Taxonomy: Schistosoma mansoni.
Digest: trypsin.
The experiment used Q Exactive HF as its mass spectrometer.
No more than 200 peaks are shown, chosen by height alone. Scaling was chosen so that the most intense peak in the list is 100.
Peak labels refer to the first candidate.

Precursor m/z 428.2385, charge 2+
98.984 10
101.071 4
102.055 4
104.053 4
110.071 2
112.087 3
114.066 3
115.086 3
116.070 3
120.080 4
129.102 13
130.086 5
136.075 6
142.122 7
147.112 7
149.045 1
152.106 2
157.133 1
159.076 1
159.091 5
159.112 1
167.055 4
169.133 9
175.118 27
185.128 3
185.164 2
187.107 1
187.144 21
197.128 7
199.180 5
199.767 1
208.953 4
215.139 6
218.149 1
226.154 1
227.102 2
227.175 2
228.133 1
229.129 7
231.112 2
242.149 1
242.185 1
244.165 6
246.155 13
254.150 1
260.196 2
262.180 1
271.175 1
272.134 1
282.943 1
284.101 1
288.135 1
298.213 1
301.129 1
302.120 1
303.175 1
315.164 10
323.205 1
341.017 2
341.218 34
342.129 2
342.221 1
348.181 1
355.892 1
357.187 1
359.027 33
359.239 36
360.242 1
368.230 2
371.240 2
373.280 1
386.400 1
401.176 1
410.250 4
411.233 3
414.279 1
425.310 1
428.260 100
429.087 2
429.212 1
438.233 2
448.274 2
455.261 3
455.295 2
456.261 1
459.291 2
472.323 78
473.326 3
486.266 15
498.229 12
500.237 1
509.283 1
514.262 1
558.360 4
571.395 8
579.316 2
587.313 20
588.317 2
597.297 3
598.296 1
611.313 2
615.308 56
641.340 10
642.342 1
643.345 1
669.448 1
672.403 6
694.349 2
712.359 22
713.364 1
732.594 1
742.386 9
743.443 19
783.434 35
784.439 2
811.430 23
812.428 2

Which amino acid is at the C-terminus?
K = lysine.

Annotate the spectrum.
147.11 = y1, 244.17 = y2, 341.22 = y3, 455.26 = y4, 228.13 = y4++, 641.34 = y5, 742.39 = y6, 215.14 = b2, 129.10 = y1-H2O, 130.09 = y1-NH3, 226.15 = y2-H2O, 323.21 = y3-H2O, 438.23 = y4-NH3, 197.13 = b2-H2O, 498.23 = b4-NH3, 187.14 = a2, 159.09 = W immonium, 342.22 = y3 M+1, 456.26 = y4 M+1, 642.34 = y5 M+1, 643.35 = y5 M+2

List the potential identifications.
  LTWNPPK (0.99)
Likely interfering peptide: TIRDEPVILAR [z=3] - 175.12 = y1, 246.16 = y2, 359.24 = y3, 371.24 = b3, 472.32 = y4, 486.27 = b4, 571.40 = y5, 615.31 = b5, 712.36 = b6, 811.43 = b7